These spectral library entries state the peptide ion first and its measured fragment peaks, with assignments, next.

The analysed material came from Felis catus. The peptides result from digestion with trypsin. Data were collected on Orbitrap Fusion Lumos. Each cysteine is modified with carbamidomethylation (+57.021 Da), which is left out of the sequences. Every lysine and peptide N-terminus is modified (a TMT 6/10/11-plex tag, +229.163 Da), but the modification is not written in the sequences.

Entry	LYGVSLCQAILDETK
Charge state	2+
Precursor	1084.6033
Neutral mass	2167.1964
m/z (Th)|Rel. Int.|assignment
110.071|4|
113.176|4|
115.914|5|
119.048|4|
120.080|4|
125.709|5|
136.075|7|imm(Y)
138.054|5|
142.031|5|
148.203|6|
148.211|8|
148.219|14|
148.227|22|
148.246|31|
148.254|20|
148.262|9|
148.271|8|
148.279|7|
148.288|5|
152.069|5|
173.149|6|
178.231|8|
188.159|6|
230.169|100|intact tag
248.179|6|
254.464|6|
272.657|6|
285.982|6|
287.133|6|
315.259|19|a1
330.476|7|
343.254|51|b1
360.133|7|int(CQA)
376.275|41|y1
396.294|8|
470.521|8|
477.322|17|y2
506.317|26|b2
543.581|6|
558.264|7|
563.338|31|b3
606.364|28|y3
634.415|18|a4
662.405|30|b4
721.390|14|y4
749.437|20|b5
834.474|18|y5
862.522|13|b6
947.561|13|y6
994.554|9|a7
1022.550|8|b7
1053.063|10|
1151.612|9|
1221.645|18|b9
1306.676|8|y9
1318.971|7|
1335.726|10|
1420.762|9|
1507.782|11|
1563.854|8|
END
Conf.: 0.99